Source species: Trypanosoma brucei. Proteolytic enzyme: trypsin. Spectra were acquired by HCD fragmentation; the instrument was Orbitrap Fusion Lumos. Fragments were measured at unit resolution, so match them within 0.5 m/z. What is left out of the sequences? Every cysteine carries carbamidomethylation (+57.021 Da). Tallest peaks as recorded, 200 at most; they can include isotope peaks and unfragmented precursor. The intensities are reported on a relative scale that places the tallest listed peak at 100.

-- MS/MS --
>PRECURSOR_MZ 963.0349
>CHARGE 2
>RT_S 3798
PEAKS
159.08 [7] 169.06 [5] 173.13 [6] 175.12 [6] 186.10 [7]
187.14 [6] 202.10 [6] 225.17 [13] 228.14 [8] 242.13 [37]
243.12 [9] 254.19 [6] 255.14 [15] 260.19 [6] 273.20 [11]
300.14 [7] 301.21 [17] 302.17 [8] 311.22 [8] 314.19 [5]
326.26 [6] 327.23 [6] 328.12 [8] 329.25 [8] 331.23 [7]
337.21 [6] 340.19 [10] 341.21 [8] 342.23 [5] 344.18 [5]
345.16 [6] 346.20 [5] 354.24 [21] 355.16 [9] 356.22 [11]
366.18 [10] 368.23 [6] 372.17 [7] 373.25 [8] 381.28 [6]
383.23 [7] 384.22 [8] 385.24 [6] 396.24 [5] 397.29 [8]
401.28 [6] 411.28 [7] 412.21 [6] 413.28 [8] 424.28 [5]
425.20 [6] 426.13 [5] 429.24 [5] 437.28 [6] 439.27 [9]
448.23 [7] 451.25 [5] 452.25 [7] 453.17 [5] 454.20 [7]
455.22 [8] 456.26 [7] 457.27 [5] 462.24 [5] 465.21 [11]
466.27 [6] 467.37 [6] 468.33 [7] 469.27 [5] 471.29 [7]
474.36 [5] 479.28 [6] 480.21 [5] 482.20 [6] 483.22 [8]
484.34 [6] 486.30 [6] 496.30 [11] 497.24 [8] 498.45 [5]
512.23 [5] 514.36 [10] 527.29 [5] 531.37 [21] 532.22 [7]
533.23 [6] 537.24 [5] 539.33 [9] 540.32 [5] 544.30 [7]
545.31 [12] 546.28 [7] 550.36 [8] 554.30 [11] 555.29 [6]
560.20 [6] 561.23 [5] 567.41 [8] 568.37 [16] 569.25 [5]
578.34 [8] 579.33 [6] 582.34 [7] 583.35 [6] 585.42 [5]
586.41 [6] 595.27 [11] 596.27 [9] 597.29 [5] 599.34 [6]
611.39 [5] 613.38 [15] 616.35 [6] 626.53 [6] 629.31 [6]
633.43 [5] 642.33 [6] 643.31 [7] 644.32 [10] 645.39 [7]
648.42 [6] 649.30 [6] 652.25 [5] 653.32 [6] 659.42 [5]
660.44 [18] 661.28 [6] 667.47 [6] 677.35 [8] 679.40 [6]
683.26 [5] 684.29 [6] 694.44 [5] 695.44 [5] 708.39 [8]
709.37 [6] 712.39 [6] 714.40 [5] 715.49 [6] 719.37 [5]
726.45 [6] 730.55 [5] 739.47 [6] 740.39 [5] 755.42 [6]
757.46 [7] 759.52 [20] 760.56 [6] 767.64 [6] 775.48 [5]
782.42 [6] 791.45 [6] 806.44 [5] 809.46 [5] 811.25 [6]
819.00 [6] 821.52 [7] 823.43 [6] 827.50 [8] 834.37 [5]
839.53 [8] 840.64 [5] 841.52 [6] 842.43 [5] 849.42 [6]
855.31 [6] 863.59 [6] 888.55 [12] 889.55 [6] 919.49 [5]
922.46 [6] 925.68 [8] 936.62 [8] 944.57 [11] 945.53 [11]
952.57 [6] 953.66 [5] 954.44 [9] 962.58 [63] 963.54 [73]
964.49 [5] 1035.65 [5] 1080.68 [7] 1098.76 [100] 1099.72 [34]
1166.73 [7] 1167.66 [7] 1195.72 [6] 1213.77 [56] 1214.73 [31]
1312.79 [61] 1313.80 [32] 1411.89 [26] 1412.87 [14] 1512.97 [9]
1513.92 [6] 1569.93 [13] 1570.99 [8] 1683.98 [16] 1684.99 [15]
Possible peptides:
  LQNGTVVDPLEVEGTLIK, 99%
Formula: C85H145N21O29
Calculated mass: 1924.0517 Da
Cleavages seen: 14 of 17
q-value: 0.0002
Source protein: Long-chain-fatty acid-CoA ligase protein, putative (Tb11.02.2070, Q385W8)
Residues: 521-538
Observed mass: 1924.055 Da
Interpreted peaks: 1098.76: y10 | 1312.79: y12 | 1213.77: y11 | 242.13: b2 | 1099.72: y10+i | 1313.80: y12+i | 1214.73: y11+i | 1411.89: y13 | 531.37: y5 | 759.52: y7 | 660.44: y6 | 1683.98: y16 | 1684.99: y16+i | 613.38: b6 | 1412.87: y13+i | 1569.93: y15 | 225.17: b2-NH3 | 888.55: y8 | 496.30: b5-H2O | 356.22: b3 | 595.27: b6-H2O | 514.36: b5 | 1512.97: y14 | 328.12: a3 | 1570.99: y15+i | 827.50: b8 | 373.25: y3 | 413.28: b4 | 532.22: y5+i | 1080.68: y10-H2O | 1166.73: b11 | 760.56: y7+i | 889.55: y8+i | 712.39: b7 | 1195.72: y11-H2O | 260.19: y2 | 486.30: a5 | 661.28: y6+i | 1513.92: y14+i | 694.44: b7-H2O | 809.46: b8-H2O | 474.36: y4 | 585.42: a6 | 396.24: b4-NH3